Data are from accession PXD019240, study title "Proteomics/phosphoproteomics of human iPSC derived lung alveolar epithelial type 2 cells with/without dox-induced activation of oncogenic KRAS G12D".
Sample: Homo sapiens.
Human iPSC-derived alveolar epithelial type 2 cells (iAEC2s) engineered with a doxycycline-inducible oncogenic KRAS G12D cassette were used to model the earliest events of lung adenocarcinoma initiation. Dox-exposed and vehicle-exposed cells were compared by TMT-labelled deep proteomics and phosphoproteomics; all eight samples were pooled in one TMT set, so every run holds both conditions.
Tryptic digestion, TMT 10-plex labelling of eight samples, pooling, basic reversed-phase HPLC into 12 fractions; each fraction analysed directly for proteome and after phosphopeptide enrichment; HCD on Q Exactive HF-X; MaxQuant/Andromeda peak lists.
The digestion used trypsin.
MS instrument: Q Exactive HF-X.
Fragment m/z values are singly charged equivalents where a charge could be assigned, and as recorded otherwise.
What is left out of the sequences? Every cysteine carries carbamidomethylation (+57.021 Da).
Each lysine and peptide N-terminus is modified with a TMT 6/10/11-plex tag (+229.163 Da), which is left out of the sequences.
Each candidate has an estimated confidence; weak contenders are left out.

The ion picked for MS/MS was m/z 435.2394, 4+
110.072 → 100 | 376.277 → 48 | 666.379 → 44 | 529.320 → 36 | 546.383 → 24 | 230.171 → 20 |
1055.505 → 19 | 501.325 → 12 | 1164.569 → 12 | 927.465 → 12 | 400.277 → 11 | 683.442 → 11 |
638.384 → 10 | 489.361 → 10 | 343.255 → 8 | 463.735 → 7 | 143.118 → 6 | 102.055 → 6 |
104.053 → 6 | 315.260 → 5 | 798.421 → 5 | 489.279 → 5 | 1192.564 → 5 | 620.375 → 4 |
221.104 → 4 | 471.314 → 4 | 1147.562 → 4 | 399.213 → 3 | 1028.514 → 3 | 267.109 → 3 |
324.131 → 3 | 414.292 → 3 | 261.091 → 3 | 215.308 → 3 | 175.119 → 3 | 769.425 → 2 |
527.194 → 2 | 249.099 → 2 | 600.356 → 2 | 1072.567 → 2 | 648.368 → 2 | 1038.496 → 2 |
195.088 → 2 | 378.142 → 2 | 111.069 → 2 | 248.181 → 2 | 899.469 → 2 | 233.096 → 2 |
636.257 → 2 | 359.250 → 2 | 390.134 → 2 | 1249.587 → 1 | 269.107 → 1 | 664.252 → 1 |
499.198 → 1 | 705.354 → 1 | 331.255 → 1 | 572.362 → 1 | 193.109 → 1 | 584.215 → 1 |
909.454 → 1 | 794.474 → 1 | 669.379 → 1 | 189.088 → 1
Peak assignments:
m/z 376.277: y1
m/z 489.361: y2
m/z 546.383: y3
m/z 683.442: y4
m/z 1072.567: y7
m/z 343.255: b1
m/z 400.277: b2
m/z 529.320: b3
m/z 666.379: b4
m/z 399.213: b5++
m/z 463.735: b6++
m/z 1055.505: b7
m/z 1192.564: b8
m/z 1249.587: b9
m/z 359.250: y1-NH3
m/z 794.474: y5-H2O
m/z 648.368: b4-H2O
m/z 315.260: a1
m/z 501.325: a3
m/z 638.384: a4
m/z 1164.569: a8
m/z 195.088: int(HG)
m/z 233.096: int(ME-CO)
m/z 249.099: int(EH-H2O)
m/z 261.091: int(ME)
m/z 267.109: int(EH)
m/z 269.107: int(HM)
m/z 324.131: int(GEH)
m/z 390.134: int(MEE)
m/z 527.194: int(EHME)
m/z 102.055: imm E
m/z 104.053: imm M
m/z 110.072: imm H
m/z 230.171: intact tag
Peptide: IGEHMEEHGIK
Confidence: 0.99
Theoretical neutral mass: 1736.9285 Da; Explained intensity: 84%; Bond coverage: 10 of 10; Protein: Thioredoxin reductase 1, cytoplasmic (TXNRD1, Q16881); Location: 386-396; Organism: Homo sapiens; Precursor neutral mass: 1736.928 Da; Order not shown by the fragments: none